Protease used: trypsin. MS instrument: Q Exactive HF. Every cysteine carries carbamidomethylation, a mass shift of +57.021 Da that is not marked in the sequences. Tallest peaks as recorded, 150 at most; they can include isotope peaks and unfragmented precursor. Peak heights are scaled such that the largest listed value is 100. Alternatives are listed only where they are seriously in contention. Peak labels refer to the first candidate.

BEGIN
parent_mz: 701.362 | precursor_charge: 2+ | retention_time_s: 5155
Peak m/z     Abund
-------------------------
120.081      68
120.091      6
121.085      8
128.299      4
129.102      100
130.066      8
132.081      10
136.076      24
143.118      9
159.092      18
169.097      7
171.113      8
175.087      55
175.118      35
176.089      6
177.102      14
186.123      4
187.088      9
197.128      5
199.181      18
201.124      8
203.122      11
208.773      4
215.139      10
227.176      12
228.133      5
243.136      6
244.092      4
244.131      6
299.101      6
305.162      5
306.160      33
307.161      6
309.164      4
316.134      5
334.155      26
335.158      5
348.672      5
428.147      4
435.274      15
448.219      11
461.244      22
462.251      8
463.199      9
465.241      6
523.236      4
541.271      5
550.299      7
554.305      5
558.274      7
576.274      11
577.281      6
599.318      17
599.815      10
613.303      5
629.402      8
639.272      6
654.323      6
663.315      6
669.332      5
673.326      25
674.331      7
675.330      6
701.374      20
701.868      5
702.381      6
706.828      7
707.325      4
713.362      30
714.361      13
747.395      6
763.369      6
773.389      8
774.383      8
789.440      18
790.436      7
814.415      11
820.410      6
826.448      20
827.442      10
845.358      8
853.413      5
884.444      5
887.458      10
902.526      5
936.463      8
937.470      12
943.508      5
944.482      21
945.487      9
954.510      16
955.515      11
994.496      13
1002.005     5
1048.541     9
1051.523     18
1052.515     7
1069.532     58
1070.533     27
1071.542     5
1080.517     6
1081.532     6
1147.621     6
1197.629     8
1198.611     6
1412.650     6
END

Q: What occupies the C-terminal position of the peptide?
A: Arginine, written R.

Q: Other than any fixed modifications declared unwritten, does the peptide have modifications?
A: No, none to report.

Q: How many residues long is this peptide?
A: Peptide length = 11 residues.

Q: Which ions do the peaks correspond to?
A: y1 +R at 175.118, y3 +IF at 435.274, y4 +D at 550.299, y5 +Y at 713.362, y6 +I at 826.448, y7 +Q at 954.510, y8 +D at 1069.532, y9 +K at 1197.629, y9^2 at 599.318, b4 at 448.219, b5 +Q at 576.274, y2-NH3 at 305.162, y5-NH3^2 at 348.672, y7-NH3 at 937.470, y8-H2O at 1051.523, b2-H2O at 187.088, b5-H2O at 558.274, a2 at 177.102, immonium F at 120.081, immonium Y at 136.076, immonium F M+1 at 121.085, b5 M+1 at 577.281, y9^2 M+1 at 599.815, y5 M+1 at 714.361, y7 M+1 at 955.515, y8 M+1 at 1070.533, y8 M+2 at 1071.542

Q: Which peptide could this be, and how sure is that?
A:
1) GFKDQIYDIFR (high, 99%)

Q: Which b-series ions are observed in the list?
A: b4 and b5.

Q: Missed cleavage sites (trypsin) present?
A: Yes, 1; the enzyme did not cut after K3.

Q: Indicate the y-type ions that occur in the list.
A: y1, y3, y4, y5, y6, y7, y8 and y9.

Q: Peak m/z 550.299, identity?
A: The ion at m/z 550.299 is y4, corresponding to the last 4 residues (DIFR), charge 1+.